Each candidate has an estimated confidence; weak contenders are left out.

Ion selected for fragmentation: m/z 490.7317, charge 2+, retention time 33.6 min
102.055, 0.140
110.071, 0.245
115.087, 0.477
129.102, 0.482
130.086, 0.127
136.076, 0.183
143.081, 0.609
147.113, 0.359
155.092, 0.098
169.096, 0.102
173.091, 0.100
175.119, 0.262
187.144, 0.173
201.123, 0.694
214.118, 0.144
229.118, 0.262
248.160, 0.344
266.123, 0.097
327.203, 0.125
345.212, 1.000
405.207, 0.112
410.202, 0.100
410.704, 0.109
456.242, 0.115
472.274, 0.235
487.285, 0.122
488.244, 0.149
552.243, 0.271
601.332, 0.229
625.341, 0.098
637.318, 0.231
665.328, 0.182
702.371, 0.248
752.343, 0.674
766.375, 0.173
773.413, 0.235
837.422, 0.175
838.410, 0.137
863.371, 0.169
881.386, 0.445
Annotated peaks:
y3 345.212
a2 201.123
y6 752.343
y1-H2O 129.102
y7 881.386
y1 147.113
y2 248.160
b2 229.118
y5 637.318
imm(Y) 136.076
y7-H2O 863.371
imm(E) 102.055
y1-NH3 130.086
y3-H2O 327.203
y4-H2O 456.242
Plausible peptides:
  VEDYEPTK: 99%
Calculated mass: 979.4498 Da
Precursor error: -1.0 ppm
Backbone bonds with an ion: 6 of 7

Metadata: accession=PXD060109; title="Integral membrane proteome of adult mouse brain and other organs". The sample was prepared from Mus musculus. The sample: genotype: wild type; material: spleen; extract: integral membrane fraction (carbonate-extracted); time: adult. Enzyme: trypsin.